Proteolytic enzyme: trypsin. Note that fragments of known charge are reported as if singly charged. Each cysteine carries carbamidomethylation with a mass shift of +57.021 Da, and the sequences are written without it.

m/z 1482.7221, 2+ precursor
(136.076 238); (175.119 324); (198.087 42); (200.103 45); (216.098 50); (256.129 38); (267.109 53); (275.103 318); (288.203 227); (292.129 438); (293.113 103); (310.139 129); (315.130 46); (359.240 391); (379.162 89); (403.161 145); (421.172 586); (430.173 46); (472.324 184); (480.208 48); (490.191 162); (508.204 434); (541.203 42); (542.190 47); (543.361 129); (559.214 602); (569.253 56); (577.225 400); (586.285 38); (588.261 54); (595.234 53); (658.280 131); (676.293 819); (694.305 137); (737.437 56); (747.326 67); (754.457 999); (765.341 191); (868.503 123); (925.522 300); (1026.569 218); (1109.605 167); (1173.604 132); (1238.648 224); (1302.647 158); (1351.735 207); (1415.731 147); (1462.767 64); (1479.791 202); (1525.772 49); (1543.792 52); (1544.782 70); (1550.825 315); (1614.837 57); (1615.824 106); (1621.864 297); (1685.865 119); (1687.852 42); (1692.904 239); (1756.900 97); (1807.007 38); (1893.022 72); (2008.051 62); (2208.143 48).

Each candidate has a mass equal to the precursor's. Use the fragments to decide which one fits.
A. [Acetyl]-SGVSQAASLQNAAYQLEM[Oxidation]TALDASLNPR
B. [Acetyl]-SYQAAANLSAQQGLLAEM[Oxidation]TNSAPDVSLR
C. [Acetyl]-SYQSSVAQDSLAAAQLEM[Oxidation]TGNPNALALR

C fits best. Compare the matched b and y ions: 1 for A, 4 for B and 22 for C.

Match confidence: almost certain
Peak labels: 136.076 = immonium Y, 175.119 = y1, 198.087 = QS-H2O internal, 200.103 = AQ internal, 216.098 = QS internal, 275.103 = b2-H2O, 288.203 = y2, 292.129 = YQ internal, 293.113 = b2, 315.130 = AQD internal, 359.240 = y3, 379.162 = YQS internal, 403.161 = b3-H2O, 421.172 = b3, 472.324 = y4, 480.208 = a4, 490.191 = b4-H2O, 508.204 = b4, 543.361 = y5, 577.225 = b5-H2O, 595.234 = b5, 676.293 = b6-H2O, 694.305 = b6, 737.437 = y7-NH3, 747.326 = b7-H2O, 754.457 = y7, 765.341 = b7, 868.503 = y8, 925.522 = y9, 1026.569 = y10, 1109.605 = y11-CH4SO, 1173.604 = y11, 1238.648 = y12-CH4SO, 1302.647 = y12, 1351.735 = y13-CH4SO, 1415.731 = y13, 1479.791 = y14-CH4SO, 1525.772 = y14-H2O, 1543.792 = y14, 1544.782 = y14 isotope, 1550.825 = y15-CH4SO, 1614.837 = y15, 1621.864 = y16-CH4SO, 1685.865 = y16, 1692.904 = y17-CH4SO, 1756.900 = y17, 1893.022 = y19-CH4SO, 2008.051 = y20-CH4SO